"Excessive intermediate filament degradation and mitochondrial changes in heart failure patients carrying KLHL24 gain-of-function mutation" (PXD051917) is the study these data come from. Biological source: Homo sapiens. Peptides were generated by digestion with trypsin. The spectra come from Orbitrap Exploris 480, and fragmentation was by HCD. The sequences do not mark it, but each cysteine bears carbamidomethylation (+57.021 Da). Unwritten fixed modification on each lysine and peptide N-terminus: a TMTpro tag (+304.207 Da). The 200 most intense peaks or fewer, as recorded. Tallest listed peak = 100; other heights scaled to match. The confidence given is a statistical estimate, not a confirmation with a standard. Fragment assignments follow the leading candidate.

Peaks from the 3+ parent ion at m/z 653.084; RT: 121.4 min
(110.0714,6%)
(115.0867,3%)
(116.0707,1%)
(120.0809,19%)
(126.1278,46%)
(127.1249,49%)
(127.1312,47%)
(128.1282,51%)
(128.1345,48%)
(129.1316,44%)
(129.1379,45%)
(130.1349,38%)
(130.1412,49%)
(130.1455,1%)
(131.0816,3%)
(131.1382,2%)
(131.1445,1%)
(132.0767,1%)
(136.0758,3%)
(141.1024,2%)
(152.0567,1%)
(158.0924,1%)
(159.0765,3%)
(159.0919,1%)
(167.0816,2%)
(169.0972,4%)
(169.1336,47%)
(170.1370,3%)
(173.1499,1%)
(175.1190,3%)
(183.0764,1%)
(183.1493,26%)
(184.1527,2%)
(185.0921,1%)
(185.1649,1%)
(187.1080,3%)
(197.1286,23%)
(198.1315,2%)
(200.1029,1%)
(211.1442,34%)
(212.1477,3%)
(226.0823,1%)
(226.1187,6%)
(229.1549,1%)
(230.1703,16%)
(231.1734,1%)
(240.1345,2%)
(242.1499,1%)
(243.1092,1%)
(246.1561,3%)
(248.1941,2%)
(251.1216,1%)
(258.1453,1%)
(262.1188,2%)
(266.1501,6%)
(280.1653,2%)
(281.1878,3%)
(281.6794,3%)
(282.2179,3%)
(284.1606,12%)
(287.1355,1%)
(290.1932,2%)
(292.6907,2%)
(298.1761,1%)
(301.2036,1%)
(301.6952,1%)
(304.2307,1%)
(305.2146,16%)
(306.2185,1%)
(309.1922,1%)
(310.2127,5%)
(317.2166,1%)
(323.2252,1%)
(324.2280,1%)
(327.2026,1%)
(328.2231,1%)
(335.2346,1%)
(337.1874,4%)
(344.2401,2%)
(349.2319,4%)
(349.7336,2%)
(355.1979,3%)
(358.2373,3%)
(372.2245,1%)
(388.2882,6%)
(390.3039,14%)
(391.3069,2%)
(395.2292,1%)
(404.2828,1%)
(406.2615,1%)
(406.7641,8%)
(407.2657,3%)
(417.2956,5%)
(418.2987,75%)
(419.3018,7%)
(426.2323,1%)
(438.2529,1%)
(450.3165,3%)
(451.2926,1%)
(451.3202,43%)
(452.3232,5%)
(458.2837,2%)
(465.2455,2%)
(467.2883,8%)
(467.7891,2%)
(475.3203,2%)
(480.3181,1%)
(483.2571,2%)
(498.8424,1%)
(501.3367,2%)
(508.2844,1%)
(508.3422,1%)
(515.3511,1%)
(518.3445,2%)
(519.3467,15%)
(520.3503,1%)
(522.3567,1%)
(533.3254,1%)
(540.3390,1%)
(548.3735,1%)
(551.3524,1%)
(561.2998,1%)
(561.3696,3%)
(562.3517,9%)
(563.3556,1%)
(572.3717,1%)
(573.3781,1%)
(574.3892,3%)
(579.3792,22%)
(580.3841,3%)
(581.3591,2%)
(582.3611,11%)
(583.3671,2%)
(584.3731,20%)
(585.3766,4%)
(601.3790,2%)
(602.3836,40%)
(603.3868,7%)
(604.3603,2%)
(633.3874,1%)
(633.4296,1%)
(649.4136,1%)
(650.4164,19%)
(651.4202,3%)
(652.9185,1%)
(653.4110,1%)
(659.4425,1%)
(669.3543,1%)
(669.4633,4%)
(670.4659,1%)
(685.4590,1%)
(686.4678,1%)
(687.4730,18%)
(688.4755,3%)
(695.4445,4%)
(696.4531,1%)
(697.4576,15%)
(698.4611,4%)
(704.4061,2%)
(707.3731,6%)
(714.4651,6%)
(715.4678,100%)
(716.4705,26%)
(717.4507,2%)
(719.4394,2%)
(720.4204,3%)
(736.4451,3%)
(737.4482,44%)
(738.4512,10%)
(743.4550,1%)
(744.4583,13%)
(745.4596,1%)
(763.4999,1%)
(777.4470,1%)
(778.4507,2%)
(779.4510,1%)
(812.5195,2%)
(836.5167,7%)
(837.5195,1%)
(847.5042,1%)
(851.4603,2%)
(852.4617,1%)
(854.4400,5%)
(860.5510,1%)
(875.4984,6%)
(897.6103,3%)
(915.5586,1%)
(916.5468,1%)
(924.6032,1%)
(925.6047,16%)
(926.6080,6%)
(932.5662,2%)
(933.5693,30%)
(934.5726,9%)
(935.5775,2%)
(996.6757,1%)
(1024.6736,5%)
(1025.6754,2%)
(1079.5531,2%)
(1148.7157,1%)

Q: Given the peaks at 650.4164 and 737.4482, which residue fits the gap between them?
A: The difference is 87.0318, which corresponds to serine (S), residue mass 87.0320.

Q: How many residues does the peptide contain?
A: 13 residues in total.

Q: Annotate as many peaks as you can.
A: 126.1278 = tag reporter, 127.1249 = tag reporter, 127.1312 = tag reporter, 128.1282 = tag reporter, 128.1345 = tag reporter, 129.1316 = tag reporter, 129.1379 = tag reporter, 130.1349 = tag reporter, 130.1412 = tag reporter, 130.1455 = tag reporter, 131.0816 = int SA-CO, 131.1382 = tag reporter, 131.1445 = tag reporter, 159.0765 = int SA, 167.0816 = int PS-H2O, 169.0972 = int VS-H2O, 169.1336 = int VP-CO, 170.1370 = int VP-CO iso1, 183.1493 = int IP-CO, 184.1527 = int IP-CO iso1, 185.0921 = int PS, 187.1080 = int VS, 197.1286 = int VP, 198.1315 = int VP iso1, 200.1029 = int AQ, 211.1442 = int IP, 212.1477 = int IP iso1, 240.1345 = int VSA-H2O, 258.1453 = int VSA, 266.1501 = int PVS-H2O, 280.1653 = int PSI-H2O, 281.6794 = y2-NH3++, 284.1606 = int PVS, 287.1355 = int SAQ, 290.1932 = y2++, 298.1761 = int PSI, 305.2146 = whole tag, 306.2185 = whole tag iso1, 310.2127 = int PLV, 324.2280 = int IPL, 355.1979 = int PVSA, 390.3039 = a1+, 391.3069 = a1+ iso1, 395.2292 = int PSIP, 407.2657 = int PLVP, 418.2987 = b1+, 419.3018 = b1+ iso1, 451.3202 = y1+, 452.3232 = y1+ iso1, 458.2837 = y6-H2O++, 467.2883 = y6++, 467.7891 = y6++ iso1, 483.2571 = int PVSAQ, 515.3511 = b2+, 561.3696 = y2-H2O+, 562.3517 = y2-NH3+, 563.3556 = y2-NH3+ iso1, 574.3892 = a3+, 579.3792 = y2+, 580.3841 = y2+ iso1, 584.3731 = b3-H2O+, 585.3766 = b3-H2O+ iso1, 602.3836 = b3+, 603.3868 = b3+ iso1, 633.3874 = y3-NH3+, 650.4164 = y3+, 651.4202 = y3+ iso1, 687.4730 = a4+, 688.4755 = a4+ iso1, 697.4576 = b4-H2O+, 698.4611 = b4-H2O+ iso1, 715.4678 = b4+, 716.4705 = b4+ iso1, 719.4394 = y4-H2O+, 720.4204 = y4-NH3+, 737.4482 = y4+, 738.4512 = y4+ iso1, 812.5195 = b5+, 836.5167 = y5+, 837.5195 = y5+ iso1, 897.6103 = a6+, 915.5586 = y6-H2O+, 916.5468 = y6-NH3+, 925.6047 = b6+, 926.6080 = b6+ iso1, 933.5693 = y6+, 934.5726 = y6+ iso1, 935.5775 = y6+ iso2, 996.6757 = a7+, 1024.6736 = b7+, 1025.6754 = b7+ iso1

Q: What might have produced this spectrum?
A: LPSIPLVPVSAQK - 0.99

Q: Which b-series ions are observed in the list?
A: b1, b2, b3, b4, b5, b6 and b7.

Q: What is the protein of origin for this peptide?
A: Mitochondrial import receptor subunit TOM34 (TOMM34, Q15785), residues 144 to 156.

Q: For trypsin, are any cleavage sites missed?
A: Count: 0.